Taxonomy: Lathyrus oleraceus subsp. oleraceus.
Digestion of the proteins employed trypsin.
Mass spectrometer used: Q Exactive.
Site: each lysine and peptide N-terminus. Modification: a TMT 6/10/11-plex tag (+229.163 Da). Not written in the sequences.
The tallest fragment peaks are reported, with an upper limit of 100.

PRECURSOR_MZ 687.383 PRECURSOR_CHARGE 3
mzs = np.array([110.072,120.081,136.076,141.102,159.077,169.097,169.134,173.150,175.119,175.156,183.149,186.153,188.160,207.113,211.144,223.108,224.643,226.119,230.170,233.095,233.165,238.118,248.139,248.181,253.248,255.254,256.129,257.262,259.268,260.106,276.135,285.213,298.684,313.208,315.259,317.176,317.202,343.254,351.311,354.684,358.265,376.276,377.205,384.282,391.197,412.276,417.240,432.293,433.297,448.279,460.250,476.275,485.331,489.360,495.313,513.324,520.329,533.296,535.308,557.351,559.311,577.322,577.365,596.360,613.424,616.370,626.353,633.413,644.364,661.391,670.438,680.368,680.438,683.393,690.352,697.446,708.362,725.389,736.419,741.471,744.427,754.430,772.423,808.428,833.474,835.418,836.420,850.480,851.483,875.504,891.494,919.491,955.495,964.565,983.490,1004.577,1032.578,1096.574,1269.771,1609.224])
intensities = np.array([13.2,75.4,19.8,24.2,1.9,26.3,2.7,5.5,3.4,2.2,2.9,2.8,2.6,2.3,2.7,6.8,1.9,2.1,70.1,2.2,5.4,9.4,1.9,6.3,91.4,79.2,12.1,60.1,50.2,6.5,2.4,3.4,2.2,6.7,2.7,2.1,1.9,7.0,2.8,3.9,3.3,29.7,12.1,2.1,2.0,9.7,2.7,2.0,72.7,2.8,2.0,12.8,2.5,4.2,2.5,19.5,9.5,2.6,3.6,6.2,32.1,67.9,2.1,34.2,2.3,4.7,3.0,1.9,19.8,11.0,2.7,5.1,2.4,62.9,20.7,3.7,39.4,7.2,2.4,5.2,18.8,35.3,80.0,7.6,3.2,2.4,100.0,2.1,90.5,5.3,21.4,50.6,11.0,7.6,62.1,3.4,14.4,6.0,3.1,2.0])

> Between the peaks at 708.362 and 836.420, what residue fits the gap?
It works out to 128.058, which fits glutamine (Q) (residue mass 128.059).

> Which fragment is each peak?
376.276 y1, 433.297 y2, 596.360 y3, 298.684 y3++, 683.393 y4, 754.430 y5, 851.483 y6, 964.565 y7, 377.205 b1, 476.275 b2, 577.322 b3, 708.362 b4, 836.420 b5, 983.490 b6, 1096.574 b7, 358.265 y1-H2O, 736.419 y5-H2O, 833.474 y6-H2O, 417.240 y6-H2O++, 412.276 b2-CH4SO, 513.324 b3-CH4SO, 559.311 b3-H2O, 644.364 b4-CH4SO, 690.352 b4-H2O, 772.423 b5-CH4SO, 919.491 b6-CH4SO, 1032.578 b7-CH4SO, 448.279 a2, 680.368 a4, 808.428 a5, 955.495 a6, 141.102 internal-PA-CO, 159.077 internal-AS, 169.097 internal-PA, 183.149 internal-LP-CO, 211.144 internal-LP, 233.095 internal-TM, 238.118 internal-PAS-H2O, 248.139 internal-QF-CO, 256.129 internal-PAS, 260.106 internal-MQ, 276.135 internal-QF, 120.081 immonium F, 136.076 immonium Y, 230.170 cleaved tag

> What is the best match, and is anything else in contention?
1) M[Oxidation]VTMQFILPASYGK (0.99)

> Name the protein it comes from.
SOUL heme-binding family protein (KIW84_076631, A0A9D4VYD1, Pisum sativum), residues 132 to 145.